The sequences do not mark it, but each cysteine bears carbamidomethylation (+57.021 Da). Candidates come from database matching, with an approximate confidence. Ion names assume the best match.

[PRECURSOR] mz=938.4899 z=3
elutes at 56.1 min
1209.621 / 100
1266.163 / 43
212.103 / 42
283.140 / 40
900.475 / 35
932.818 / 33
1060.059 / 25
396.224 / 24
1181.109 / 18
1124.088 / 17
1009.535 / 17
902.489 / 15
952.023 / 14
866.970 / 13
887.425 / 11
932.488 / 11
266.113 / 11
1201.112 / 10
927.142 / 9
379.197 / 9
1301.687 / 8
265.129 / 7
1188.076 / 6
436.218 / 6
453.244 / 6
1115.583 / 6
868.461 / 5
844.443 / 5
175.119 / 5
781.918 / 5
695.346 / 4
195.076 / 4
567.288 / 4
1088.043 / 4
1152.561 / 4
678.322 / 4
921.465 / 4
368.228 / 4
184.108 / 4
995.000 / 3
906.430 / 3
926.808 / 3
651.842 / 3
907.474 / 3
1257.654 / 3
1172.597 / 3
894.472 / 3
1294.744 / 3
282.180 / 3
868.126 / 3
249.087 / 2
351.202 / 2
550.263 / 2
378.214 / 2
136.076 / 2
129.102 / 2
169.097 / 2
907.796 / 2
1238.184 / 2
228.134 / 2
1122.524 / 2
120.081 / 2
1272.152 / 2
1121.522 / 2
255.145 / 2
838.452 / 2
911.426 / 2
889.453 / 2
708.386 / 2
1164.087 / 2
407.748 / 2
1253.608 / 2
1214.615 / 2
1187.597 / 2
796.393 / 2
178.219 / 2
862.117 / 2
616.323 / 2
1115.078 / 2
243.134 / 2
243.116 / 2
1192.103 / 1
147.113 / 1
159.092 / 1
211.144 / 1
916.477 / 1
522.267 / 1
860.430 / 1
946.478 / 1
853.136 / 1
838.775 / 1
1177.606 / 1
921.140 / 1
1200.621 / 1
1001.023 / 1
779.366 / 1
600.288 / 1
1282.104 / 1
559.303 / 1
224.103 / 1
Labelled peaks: {"175.119": "y1", "407.748": "y7²⁺", "559.303": "y10²⁺", "616.323": "y11²⁺", "651.842": "y12²⁺", "708.386": "y13²⁺", "781.918": "y14²⁺", "838.452": "y15²⁺", "866.970": "y16²⁺", "902.489": "y17²⁺", "952.023": "y18²⁺", "1009.535": "y19²⁺", "1060.059": "y20²⁺", "1124.088": "y21²⁺", "1181.109": "y22²⁺", "1209.621": "y23²⁺", "1266.163": "y24²⁺", "844.443": "y24³⁺", "1301.687": "y25²⁺", "868.126": "y25³⁺", "900.475": "y26³⁺", "212.103": "b2", "283.140": "b3", "396.224": "b4", "453.244": "b5", "567.288": "b6", "695.346": "b7", "796.393": "b8", "911.426": "b9", "1214.615": "y11-NH3", "1001.023": "y19-NH3²⁺", "1115.078": "y21-H2O²⁺", "1115.583": "y21-NH3²⁺", "1172.597": "y22-NH3²⁺", "1200.621": "y23-H2O²⁺", "1201.112": "y23-NH3²⁺", "1257.654": "y24-NH3²⁺", "195.076": "b2-NH3", "265.129": "b3-H2O", "266.113": "b3-NH3", "378.214": "b4-H2O", "379.197": "b4-NH3", "436.218": "b5-NH3", "550.263": "b6-NH3", "678.322": "b7-NH3", "779.366": "b8-NH3", "1121.522": "b12-NH3", "184.108": "a2", "255.145": "a3", "368.228": "a4", "932.488": "precursor-H2O³⁺", "932.818": "precursor-NH3³⁺", "169.097": "internal-PA", "228.134": "internal-VAG", "243.134": "internal-LE", "282.180": "internal-PAL", "120.081": "imm(F)", "868.461": "y25³⁺ isotope", "1122.524": "b12-NH3 isotope"}
Likeliest peptide: NPALGNQTDVAGLFLANSSEALERAVR
Certainty: confident, 99%
Mods: none | Precursor error: +0.4 ppm | Intensity explained: 85% | Neutral mass: 2812.448 Da | Residues whose order the peaks leave open: S18-E20, A21-V26

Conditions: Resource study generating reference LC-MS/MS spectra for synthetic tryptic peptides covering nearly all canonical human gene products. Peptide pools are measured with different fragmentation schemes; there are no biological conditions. The technique used to fragment the peptides was HCD. Material: synthetic peptides.